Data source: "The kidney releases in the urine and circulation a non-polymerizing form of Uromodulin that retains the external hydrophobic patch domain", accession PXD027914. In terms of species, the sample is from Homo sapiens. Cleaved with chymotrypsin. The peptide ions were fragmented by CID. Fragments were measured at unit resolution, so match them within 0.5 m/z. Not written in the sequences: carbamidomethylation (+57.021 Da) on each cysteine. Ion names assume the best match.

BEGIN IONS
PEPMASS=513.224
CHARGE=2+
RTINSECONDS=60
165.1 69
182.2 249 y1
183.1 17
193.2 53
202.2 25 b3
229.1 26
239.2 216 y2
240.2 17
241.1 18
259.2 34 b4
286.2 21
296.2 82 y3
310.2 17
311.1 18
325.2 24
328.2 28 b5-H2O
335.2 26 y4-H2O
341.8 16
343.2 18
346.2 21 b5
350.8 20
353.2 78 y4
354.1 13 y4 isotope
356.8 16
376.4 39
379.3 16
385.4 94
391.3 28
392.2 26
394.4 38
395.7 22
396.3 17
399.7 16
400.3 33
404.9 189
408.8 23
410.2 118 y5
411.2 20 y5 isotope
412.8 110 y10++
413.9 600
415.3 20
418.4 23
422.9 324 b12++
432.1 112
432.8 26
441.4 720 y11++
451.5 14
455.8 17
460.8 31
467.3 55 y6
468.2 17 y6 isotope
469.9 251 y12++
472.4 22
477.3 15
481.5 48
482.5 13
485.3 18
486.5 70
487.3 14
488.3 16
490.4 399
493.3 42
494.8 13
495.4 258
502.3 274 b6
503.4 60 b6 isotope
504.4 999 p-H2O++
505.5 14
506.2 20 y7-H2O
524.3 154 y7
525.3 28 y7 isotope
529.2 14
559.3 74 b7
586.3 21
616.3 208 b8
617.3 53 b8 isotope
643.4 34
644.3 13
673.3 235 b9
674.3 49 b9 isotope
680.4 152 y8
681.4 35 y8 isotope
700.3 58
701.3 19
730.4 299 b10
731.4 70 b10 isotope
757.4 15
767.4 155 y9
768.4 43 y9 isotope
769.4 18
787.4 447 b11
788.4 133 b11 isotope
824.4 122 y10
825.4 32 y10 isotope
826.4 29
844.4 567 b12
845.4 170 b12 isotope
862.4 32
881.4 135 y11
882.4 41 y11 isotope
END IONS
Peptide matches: {"SGGGSRGGGGGGY": "99%"}
Modified residues: none
Elemental formula: C39H60N16O17
Share of listed intensity explained: 70%
Bond coverage: 12 of 12
Termini: one end was not made by the enzyme